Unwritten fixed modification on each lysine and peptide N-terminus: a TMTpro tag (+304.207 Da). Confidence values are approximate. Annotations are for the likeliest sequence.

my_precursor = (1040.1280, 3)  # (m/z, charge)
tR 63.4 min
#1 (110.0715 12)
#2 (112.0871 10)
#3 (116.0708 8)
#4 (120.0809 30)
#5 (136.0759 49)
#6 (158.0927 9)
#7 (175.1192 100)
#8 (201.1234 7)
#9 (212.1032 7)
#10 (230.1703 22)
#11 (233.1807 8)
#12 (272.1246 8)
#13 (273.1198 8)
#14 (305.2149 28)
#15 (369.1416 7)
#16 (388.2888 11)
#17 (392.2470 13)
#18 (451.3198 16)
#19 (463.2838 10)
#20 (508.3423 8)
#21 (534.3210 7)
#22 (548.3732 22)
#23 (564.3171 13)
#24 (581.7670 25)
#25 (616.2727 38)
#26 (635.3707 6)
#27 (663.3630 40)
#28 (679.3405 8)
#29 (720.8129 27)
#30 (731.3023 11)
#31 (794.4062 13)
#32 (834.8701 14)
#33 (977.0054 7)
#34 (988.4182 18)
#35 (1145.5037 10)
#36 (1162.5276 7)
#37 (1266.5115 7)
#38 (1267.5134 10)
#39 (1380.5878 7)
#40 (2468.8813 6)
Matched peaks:
y(1) +R	175.12
y(4) +YYD	616.27
y(5) +D	731.30
y(8) +FQR	1162.53
y(8)(2+)	581.77
y(10)(2+) +YD	720.81
y(12)(2+) +LD	834.87
b(1) +S	392.25
b(2) +A	463.28
b(3) +A	534.32
b(4) +E	663.36
b(5) +M	794.41
y(1)-NH3	158.09
y(2)-NH3	273.12
y(8)-NH3	1145.50
a(4)	635.37
AAE internal	272.12
R-NH3 immonium	112.09
F immonium	120.08
Y immonium	136.08
tag ion	305.21
Putative peptide: SAAEMYGSSFDLDYDFQRDYYDR
How sure: 0.99
Elemental formula: C132[13C]7H193N31[15N]2O47S
Precursor mass error: -0.0 ppm
Matched intensity: 69%
Protein match: Isoform C1 of Heterogeneous nuclear ribonucleoproteins C1/C2 (HNRNPC, P07910-2)
Protein's organism: Homo sapiens
Order taken from the database: Y6-D11, L12-D13, Y14-D15, F16-R18, Y20-D22

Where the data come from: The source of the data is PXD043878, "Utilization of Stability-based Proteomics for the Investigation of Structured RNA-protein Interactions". The sample analysed here came from Homo sapiens. Sample details: strain: LNCaP; material: nuclear lysate. The digest was prepared with trypsin. Spectra were recorded on Orbitrap Exploris 480 using HCD fragmentation.